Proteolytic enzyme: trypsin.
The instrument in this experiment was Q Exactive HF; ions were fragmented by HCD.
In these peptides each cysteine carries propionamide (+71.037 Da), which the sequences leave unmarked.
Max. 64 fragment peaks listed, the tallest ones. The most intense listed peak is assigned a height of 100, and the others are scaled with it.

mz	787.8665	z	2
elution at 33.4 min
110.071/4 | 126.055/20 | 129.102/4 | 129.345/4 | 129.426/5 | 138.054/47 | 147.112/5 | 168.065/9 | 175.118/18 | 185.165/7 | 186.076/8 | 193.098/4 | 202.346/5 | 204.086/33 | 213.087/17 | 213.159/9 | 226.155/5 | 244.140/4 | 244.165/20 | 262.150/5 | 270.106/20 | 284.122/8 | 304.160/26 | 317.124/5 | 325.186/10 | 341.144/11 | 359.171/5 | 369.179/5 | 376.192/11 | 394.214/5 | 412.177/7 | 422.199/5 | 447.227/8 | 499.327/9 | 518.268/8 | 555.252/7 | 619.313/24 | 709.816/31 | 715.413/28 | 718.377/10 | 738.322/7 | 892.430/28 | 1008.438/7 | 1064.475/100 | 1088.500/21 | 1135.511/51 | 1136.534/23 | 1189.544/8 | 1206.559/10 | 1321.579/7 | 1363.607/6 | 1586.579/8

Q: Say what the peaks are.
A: y1 at 175.118 | y4 at 376.192 | y5 at 447.227 | y6 at 518.268 | y7 at 619.313 | y8 at 718.377 | y9 at 892.430 | y11 at 1064.475 | y12 at 1135.511 | y13 at 1206.559 | y14 at 1321.579 | y15++ at 709.816 | y16++ at 738.322 | b4 at 369.179 | y4-NH3 at 359.171 | y13-NH3 at 1189.544 | b5-H2O at 422.199 | a2 at 129.102 | a3 at 226.155 | int PD at 213.087 | int GPD at 270.106 | int PDA at 284.122 | int GPDA at 341.144

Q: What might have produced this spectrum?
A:
1. VGPDAAGDCVTAASGGR 99%

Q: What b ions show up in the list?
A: b4.

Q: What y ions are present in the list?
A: y1, y4, y5, y6, y7, y8, y9, y11, y12, y13, y14, y15 and y16.

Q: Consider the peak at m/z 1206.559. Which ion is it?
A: m/z 1206.559: y13, the last 13 residues (AAGDCVTAASGGR), charge 1+.

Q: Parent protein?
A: Inactive phospholipase C-like protein 1 (PLCL1, Q15111), residues 25 to 41.